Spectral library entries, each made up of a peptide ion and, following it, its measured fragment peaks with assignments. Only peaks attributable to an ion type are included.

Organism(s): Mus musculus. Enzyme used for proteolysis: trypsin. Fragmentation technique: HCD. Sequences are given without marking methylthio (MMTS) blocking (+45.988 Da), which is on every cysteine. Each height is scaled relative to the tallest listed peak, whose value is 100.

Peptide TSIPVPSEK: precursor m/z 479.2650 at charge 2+
70.066 19% (Imm-P)
72.082 16% (Imm-V)
74.061 25% (a1)
84.045 13% (Imm-E-H2O)
84.081 17% (Imm-K-NH3)
86.097 100% (Imm-L/I)
102.056 8% (Imm-E)
129.103 20% (y1-H2O)
130.087 14% (y1-NH3)
147.113 23% (y1)
161.092 18% (a2)
169.134 7% (internal PV-CO)
171.077 8% (b2-H2O)
173.129 4% (internal SI-CO)
183.113 4% (internal SI-H2O)
189.087 23% (b2)
197.129 7% (internal PV)
201.124 16% (internal SI)
284.161 16% (b3-H2O)
294.182 12% (internal PVP)
314.135 4% (internal PSE)
328.685 12% (y6++)
385.227 4% (y7++)
442.230 6% (y4-H2O)
460.241 58% (y4)
656.363 44% (y6)
Estimated confidence: firm, 98%

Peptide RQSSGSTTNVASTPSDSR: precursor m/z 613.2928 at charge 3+
216.097 9% (internal QS)
262.151 34% (y2)
281.134 14% (y5++)
322.653 11% (y6-H2O++)
394.190 19% (b8-H2O++)
442.204 13% (b4-NH3)
451.207 18% (b9-H2O++)
460.216 12% (b9++)
509.749 46% (b10++)
561.263 74% (y5)
603.285 10% (b6)
662.311 22% (y6)
686.321 10% (b7-H2O)
704.331 24% (b7)
749.341 78% (y7)
787.365 12% (b8-H2O)
805.379 24% (b8)
820.378 95% (y8)
919.422 100% (b9)
1018.492 19% (b10)
1033.486 10% (y10)
Estimated confidence: firm, 99%

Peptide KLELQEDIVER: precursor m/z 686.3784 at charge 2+
175.119 40% (y1)
242.185 17% (b2)
304.161 16% (y2)
371.227 17% (b3)
484.310 15% (b4)
516.312 22% (y4)
631.341 15% (y5)
677.871 30% (precursor-NH3++)
760.385 33% (y6)
888.441 43% (y7)
1001.525 69% (y8)
1130.570 100% (y9)
1243.650 54% (y10)
Estimated confidence: firm, 99%

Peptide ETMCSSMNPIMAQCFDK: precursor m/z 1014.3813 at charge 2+
147.113 3% (y1)
203.102 2% (a2)
211.143 5% (internal PI)
213.086 15% (b2-H2O)
231.097 6% (b2)
262.139 7% (y2)
342.183 3% (internal PIM)
344.127 31% (b3-H2O)
362.137 5% (b3)
409.207 4% (y3)
493.124 11% (b4-H2O)
541.279 5% (internal PIMAQ)
558.206 22% (y4)
580.153 3% (b5-H2O)
669.239 4% (y5-NH3)
686.262 18% (y5)
757.300 33% (y6)
888.341 41% (y7)
912.270 3% (b8-H2O)
1001.424 6% (y8)
1098.476 100% (y9)
1212.520 49% (y10)
1343.559 19% (y11)
1517.624 26% (y13)
1666.615 12% (y14)
Estimated confidence: firm, 99%

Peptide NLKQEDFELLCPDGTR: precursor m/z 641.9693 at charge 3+
175.119 8% (y1)
199.181 6% (internal LL-CO)
200.139 12% (a2)
215.139 24% (internal EL-CO)
227.175 5% (internal LL)
228.134 7% (b2)
243.134 18% (internal EL)
273.137 21% (y5++)
277.118 5% (internal FE)
333.188 38% (y3)
347.636 6% (y6++)
448.215 6% (y4)
502.738 16% (b8++)
545.268 74% (y5)
559.281 5% (b9++)
694.265 100% (y6)
728.357 15% (b6)
807.348 54% (y7)
875.424 11% (b7)
920.432 22% (y8)
986.455 4% (b8-H2O)
987.447 7% (b8-NH3)
1004.467 49% (b8)
1049.475 6% (y9)
1117.551 22% (b9)
Estimated confidence: firm, 99%